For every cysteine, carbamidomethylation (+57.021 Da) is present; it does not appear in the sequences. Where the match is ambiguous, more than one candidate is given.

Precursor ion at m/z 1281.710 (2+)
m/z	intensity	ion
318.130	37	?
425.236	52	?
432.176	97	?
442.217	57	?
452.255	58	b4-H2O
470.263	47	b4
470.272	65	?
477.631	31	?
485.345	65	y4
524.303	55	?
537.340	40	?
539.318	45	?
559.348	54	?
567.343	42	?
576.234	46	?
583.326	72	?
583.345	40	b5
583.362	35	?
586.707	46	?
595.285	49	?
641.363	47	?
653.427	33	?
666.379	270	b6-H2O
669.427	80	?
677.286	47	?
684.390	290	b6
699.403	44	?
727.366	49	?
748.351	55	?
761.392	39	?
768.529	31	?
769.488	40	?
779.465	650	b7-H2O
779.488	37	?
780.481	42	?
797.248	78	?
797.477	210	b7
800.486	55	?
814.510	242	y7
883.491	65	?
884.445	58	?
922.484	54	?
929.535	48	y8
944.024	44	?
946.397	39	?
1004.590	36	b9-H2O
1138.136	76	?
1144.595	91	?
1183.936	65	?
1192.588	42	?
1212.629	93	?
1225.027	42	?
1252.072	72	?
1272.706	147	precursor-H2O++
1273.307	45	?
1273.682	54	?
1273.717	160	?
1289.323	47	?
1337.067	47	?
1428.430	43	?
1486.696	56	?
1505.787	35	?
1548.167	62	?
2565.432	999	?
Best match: EIQVLTLPQLTSFYDSEIKPLK (confidence 90%)
Chemical formula: C119H192N26O36
Theoretical neutral mass: 2561.3993 Da
Matched intensity: 36%
Bonds covered: 7 of 21
Source protein: Insulinase family protein (D1632_00705, A0A3M7LG34)
Protein positions: 915-936
Organism: Chryseobacterium nematophagum
Residues the ladder does not order: E1-V4, P8-Y14, S16-I18, K19-K22

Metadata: The biological material was derived from Chryseobacterium nematophagum. Experimental condition: material: culture supernatant (secreted proteins); time: overnight culture; extract: TCA precipitation. The peptides come from proteins digested with trypsin. Mass spectrometer used: timsTOF HT.